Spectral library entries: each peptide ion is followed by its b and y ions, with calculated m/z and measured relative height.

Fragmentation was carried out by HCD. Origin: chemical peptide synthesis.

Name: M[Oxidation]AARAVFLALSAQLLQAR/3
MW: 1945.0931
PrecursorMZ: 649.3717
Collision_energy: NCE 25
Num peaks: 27
175.119 106 y1
246.156 257 y2
364.724 61 y6++
374.215 469 y3
382.200 76 b7++
400.243 61 y7++
438.742 545 b8++
474.260 999 b9++
487.299 696 y4
500.301 121 y9++
530.802 348 b10++
574.318 242 b11++
600.383 469 y5
616.324 121 b6
673.866 257 b13++
728.441 590 y6
730.408 363 b14++
763.392 227 b7
799.478 500 y7
876.476 333 b8
886.510 893 y8
947.513 802 b9
999.595 242 y9
1060.597 288 b10
1070.632 91 y10
1147.629 106 b11
1218.666 91 b12

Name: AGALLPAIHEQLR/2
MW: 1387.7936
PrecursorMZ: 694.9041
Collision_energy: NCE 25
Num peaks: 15
175.119 20 y1
200.103 40 b3
313.187 260 b4
426.271 240 b5
482.272 290 y8++
538.814 100 y9++
545.304 20 y4
594.361 20 b7
595.356 40 y10++
682.363 70 y5
707.445 20 b8
795.447 30 y6
866.484 30 y7
963.537 999 y8
1076.621 80 y9

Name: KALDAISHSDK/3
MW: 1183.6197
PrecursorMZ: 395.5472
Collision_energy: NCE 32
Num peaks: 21
147.113 454 y1
200.139 73 b2
243.619 127 y4++
262.140 145 y2
287.135 145 y5++
313.223 127 b3
343.677 55 y6++
349.172 708 y3
379.196 73 y7++
428.250 182 b4
436.709 91 y8++
486.231 363 y4
493.251 55 y9++
499.287 491 b5
528.770 73 y10++
573.263 999 y5
612.372 36 b6
686.347 254 y6
699.404 36 b7
757.384 254 y7
872.411 545 y8

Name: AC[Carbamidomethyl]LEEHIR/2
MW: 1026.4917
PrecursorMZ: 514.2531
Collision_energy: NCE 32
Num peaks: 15
175.119 150 y1
232.075 609 b2
277.656 20 y4++
288.203 100 y2
342.177 10 y5++
345.159 60 b3
398.719 150 y6++
425.262 200 y3
474.202 20 b4
478.735 420 y7++
554.305 340 y4
683.347 679 y5
740.303 30 b6
796.431 999 y6
956.462 50 y7

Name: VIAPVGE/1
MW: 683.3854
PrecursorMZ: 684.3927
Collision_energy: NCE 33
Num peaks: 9
148.060 10 y1
205.082 50 y2
213.160 130 b2
284.197 60 b3
304.150 90 y3
381.250 50 b4
401.203 999 y4
472.240 320 y5
480.318 20 b5

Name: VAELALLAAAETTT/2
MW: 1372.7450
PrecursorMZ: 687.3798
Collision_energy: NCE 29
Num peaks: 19
120.066 290 y1
171.113 669 b2
221.113 729 y2
300.155 879 b3
322.161 280 y3
413.239 350 b4
451.203 130 y4
484.277 819 b5
522.241 120 y5
593.278 180 y6
597.361 999 b6
664.315 280 y7
710.445 440 b7
777.399 140 y8
781.482 470 b8
852.519 360 b9
890.483 40 y9
923.556 190 b10
1052.599 50 b11

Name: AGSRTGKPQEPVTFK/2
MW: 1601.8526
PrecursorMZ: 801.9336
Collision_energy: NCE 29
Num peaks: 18
147.113 270 y1
294.181 310 y2
372.199 110 b4
395.229 539 y3
506.762 160 b10++
530.268 80 b6
555.289 120 b11++
591.350 909 y5
604.823 370 b12++
655.347 370 b13++
658.363 579 b7
728.881 280 b14++
737.904 509 y13++
883.474 200 b9
945.504 360 y8
1012.517 999 b10
1208.638 380 b12
1309.686 80 b13

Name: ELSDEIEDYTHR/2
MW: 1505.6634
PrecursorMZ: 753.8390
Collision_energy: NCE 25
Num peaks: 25
175.119 161 y1
243.134 262 b2
312.178 151 y2
330.166 61 b3
413.226 212 y3
445.193 131 b4
467.225 40 y7++
531.746 101 y8++
574.235 272 b5
576.289 363 y4
589.260 161 y9++
632.776 848 y10++
687.320 131 b6
689.318 182 y11++
691.316 394 y5
816.362 30 b7
820.358 999 y6
931.389 71 b8
933.442 504 y7
1062.485 212 y8
1094.452 10 b9
1177.512 212 y9
1195.500 30 b10
1264.544 596 y10
1332.559 40 b11

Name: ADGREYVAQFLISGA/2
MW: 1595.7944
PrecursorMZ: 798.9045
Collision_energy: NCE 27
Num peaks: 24
147.076 70 y2
234.108 360 y3
347.193 180 y4
400.194 20 b4
431.706 20 b8++
460.277 80 y5
495.736 350 b9++
529.237 10 b5
569.270 999 b10++
607.345 40 y6
625.812 480 b11++
682.354 80 b12++
692.300 50 b6
725.870 80 b13++
735.404 10 y7
754.381 20 b14++
763.386 30 y14++
791.368 160 b7
806.441 20 y8
862.405 110 b8
990.464 280 b9
1137.532 280 b10
1250.616 390 b11
1363.700 180 b12